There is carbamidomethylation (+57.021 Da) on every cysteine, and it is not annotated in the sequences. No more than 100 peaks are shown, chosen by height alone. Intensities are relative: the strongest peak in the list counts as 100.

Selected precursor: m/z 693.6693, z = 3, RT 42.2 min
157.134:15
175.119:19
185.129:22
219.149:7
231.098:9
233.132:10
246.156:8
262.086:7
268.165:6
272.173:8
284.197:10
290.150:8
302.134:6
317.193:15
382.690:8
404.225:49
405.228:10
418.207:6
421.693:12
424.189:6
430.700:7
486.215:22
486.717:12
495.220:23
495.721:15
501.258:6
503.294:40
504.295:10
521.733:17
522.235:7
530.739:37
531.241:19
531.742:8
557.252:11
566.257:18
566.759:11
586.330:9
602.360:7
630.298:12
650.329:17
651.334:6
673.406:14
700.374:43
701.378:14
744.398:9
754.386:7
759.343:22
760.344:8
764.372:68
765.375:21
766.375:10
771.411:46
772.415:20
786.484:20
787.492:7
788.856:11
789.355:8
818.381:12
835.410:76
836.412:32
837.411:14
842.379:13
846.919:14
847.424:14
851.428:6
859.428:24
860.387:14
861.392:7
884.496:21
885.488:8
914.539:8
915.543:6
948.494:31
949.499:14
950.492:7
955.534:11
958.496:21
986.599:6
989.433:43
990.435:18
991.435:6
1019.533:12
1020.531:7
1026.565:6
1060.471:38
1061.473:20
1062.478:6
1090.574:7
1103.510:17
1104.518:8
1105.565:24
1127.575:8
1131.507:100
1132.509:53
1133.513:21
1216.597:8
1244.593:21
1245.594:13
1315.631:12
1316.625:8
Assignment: TRGWEETEAALANM[+15.9949]VSAAR - 99%
Chemical formula: C86H139N27O31S
Calculated monoisotopic mass: 2077.9851 Da
Intensity explained: 84%
Bonds covered: 15 of 18
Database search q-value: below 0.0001
Organism: Cupriavidus necator
Residues the ladder does not order: T1-W4
Ions assigned:
internal-AL-28 157.134
y1 175.119
internal-AL 185.129
internal-ET 231.098
y2 246.156
internal-NM[+15.9949] 262.086
internal-TEA 302.134
y3 317.193
y7^2 382.690
y4 404.225
y4+i 405.228
y8^2 418.207
b7-18^2 421.693
b7^2 430.700
b8-18^2 486.215
b8-18^2+i 486.717
b8^2 495.220
b8^2+i 495.721
b4 501.258
y5 503.294
y5+i 504.295
b9-18^2 521.733
b9-18^2+i 522.235
b9^2 530.739
b9^2+i 531.241
b9^2+2i 531.742
b10-18^2 557.252
b10^2 566.257
b10^2+i 566.759
y6-64 586.330
b5 630.298
y6 650.329
y6+i 651.334
y7-64 700.374
y7-64+i 701.378
b6 759.343
b6+i 760.344
y7 764.372
y7+i 765.375
y7+2i 766.375
y8-64 771.411
y8-64+i 772.415
b14^2 788.856
b14^2+i 789.355
y8-17 818.381
y8 835.410
y8+i 836.412
y8+2i 837.411
b7-18 842.379
b7 860.387
b7+i 861.392
y9-64 884.496
y9 948.494
y9+i 949.499
y10-64 955.534
b8 989.433
b8+i 990.435
b8+2i 991.435
y10 1019.533
y10+i 1020.531
y11-64 1026.565
b9 1060.471
b9+i 1061.473
b9+2i 1062.478
y11 1090.574
a10 1103.510
a10+i 1104.518
b10 1131.507
b10+i 1132.509
b10+2i 1133.513
a11 1216.597
b11 1244.593
b11+i 1245.594
b12 1315.631
b12+i 1316.625

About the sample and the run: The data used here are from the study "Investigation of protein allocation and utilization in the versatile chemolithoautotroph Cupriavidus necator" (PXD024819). The origin of the sample is Cupriavidus necator H16. Protein digestion was performed with trypsin. Fragment spectra were generated by HCD and measured on Q Exactive HF.